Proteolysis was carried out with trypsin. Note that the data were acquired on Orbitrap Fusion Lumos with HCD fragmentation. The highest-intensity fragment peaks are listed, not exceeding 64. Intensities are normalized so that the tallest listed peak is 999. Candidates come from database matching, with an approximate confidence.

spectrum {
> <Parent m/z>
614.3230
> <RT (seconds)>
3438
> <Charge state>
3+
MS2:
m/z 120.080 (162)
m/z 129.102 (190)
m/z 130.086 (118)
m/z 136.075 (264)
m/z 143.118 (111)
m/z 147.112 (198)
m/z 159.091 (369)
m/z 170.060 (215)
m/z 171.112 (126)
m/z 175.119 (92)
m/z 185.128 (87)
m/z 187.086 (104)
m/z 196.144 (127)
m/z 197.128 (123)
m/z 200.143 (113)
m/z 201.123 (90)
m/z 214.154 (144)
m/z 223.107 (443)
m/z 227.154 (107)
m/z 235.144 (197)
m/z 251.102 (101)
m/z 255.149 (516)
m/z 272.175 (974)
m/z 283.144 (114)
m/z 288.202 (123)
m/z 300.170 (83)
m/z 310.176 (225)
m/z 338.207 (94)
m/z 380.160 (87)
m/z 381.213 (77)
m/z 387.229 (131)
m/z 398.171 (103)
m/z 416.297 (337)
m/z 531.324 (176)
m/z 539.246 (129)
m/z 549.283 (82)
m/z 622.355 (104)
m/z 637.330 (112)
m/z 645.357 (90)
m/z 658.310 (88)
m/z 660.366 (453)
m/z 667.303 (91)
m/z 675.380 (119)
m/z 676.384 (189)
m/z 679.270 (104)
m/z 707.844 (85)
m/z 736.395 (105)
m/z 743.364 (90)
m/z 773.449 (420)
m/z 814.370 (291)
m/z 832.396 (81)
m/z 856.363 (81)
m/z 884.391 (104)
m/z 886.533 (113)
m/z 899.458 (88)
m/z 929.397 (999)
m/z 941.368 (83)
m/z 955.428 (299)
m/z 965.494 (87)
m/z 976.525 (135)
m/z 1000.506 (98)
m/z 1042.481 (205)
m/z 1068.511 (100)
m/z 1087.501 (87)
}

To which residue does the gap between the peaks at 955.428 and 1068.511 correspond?
The spacing comes out at 113.083. That corresponds to leucine or isoleucine (L/I), residue mass 113.084.

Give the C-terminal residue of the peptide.
Lysine, written K.

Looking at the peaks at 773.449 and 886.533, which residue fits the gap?
gap=113.084; residue=leucine or isoleucine (L/I); residue mass=113.084

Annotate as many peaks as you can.
147.11 y1, 416.30 y3, 531.32 y4, 660.37 y5, 773.45 y6, 387.23 y6²⁺, 886.53 y7, 171.11 b2, 884.39 b9, 955.43 b10, 1068.51 b11, 129.10 y1-H2O, 130.09 y1-NH3, 398.17 b8-H2O²⁺, 143.12 a2

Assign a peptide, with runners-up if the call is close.
  VAMDHASTAALLEDLRK (high, 99%)

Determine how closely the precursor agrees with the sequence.
Theoretical m/z 614.3244; mass error -2.2 ppm.

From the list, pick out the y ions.
y1, y3, y4, y5, y6 and y7.